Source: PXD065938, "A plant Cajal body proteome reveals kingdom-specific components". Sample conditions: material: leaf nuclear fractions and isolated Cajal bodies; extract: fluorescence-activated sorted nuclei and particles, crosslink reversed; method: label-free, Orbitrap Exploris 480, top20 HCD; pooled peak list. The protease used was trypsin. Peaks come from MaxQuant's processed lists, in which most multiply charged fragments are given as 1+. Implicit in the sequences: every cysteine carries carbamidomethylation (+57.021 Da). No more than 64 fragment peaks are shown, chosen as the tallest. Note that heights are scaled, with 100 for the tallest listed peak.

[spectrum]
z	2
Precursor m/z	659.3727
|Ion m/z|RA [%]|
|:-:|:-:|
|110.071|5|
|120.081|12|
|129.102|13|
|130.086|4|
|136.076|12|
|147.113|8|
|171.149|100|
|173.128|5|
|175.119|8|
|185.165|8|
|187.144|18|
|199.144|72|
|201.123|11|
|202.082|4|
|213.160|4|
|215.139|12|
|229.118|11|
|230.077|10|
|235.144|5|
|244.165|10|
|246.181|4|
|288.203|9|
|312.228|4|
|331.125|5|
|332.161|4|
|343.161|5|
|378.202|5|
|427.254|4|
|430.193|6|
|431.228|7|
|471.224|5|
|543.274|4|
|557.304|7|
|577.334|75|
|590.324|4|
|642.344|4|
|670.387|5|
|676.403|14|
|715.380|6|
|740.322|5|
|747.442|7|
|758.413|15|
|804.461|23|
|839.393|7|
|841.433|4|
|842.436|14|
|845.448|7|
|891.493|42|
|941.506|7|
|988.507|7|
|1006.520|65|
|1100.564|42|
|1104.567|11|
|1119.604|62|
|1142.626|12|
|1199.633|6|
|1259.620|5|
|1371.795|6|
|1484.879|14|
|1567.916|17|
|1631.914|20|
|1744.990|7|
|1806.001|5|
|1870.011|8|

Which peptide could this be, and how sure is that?
VVIDSGAVPSFVK, near certain

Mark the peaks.
147.113,y1
246.181,y2
577.334,y5
676.403,y6
747.442,y7
804.461,y8
891.493,y9
1006.520,y10
1119.604,y11
199.144,b2
312.228,b3
427.254,b4
642.344,b7
129.102,y1-H2O
130.086,y1-NH3
988.507,y10-H2O
171.149,a2
185.165,int(VI-CO)
201.123,int(ID-CO)
213.160,int(VI)
229.118,int(ID)
331.125,int(DSGA)
332.161,int(PSF)
431.228,int(VPSF)
120.081,immonium F

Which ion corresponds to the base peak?
That peak, m/z 171.149, is a2: the first 2 residues (VV), charge 1+, minus CO.

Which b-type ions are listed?
b2, b3, b4 and b7.

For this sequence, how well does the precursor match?
The computed m/z is 659.3743; the error is therefore -2.4 ppm.